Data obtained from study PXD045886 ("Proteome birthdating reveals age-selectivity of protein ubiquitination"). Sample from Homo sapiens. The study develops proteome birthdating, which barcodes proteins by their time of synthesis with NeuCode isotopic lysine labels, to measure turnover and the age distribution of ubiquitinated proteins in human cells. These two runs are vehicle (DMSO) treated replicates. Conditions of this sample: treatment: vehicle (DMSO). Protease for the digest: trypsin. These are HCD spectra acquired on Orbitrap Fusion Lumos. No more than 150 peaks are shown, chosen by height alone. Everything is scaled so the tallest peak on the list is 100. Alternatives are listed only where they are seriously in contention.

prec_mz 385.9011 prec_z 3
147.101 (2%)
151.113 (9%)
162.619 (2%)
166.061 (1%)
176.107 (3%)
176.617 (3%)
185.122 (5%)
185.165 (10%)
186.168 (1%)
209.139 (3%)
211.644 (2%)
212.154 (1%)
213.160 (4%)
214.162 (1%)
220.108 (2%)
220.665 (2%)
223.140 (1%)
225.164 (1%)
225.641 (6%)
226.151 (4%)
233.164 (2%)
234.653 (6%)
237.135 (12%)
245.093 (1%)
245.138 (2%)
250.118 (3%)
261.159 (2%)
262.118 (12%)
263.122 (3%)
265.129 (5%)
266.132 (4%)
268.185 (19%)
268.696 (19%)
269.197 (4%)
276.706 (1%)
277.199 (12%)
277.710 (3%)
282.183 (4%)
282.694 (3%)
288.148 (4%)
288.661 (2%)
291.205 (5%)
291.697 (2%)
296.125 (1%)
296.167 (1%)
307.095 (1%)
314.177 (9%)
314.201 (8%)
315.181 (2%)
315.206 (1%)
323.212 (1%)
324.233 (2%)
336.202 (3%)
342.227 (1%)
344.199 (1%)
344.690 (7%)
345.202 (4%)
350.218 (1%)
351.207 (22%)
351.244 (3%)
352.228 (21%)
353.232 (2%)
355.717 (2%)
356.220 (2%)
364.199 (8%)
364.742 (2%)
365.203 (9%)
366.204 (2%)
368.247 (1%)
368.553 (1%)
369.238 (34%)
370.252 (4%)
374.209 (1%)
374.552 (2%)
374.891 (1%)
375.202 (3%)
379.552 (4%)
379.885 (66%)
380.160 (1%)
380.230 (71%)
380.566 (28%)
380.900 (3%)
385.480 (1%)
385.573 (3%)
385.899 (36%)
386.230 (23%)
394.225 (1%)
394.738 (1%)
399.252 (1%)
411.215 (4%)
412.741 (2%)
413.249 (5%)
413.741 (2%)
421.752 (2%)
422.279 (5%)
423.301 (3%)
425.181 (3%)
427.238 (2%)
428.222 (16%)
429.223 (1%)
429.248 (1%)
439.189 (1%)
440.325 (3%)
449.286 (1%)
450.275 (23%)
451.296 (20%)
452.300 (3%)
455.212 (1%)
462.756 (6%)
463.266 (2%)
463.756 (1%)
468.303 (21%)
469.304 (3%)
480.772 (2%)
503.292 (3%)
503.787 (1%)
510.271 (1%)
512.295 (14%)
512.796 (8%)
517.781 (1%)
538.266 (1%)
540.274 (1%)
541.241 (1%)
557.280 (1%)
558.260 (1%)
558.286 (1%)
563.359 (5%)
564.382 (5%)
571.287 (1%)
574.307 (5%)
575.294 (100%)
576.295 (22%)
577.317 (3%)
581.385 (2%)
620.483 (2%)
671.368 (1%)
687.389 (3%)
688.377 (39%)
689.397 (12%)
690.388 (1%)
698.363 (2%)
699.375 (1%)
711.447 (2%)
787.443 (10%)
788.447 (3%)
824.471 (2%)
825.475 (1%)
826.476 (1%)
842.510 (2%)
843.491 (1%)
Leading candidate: unknown
Observed mass: 1154.681 Da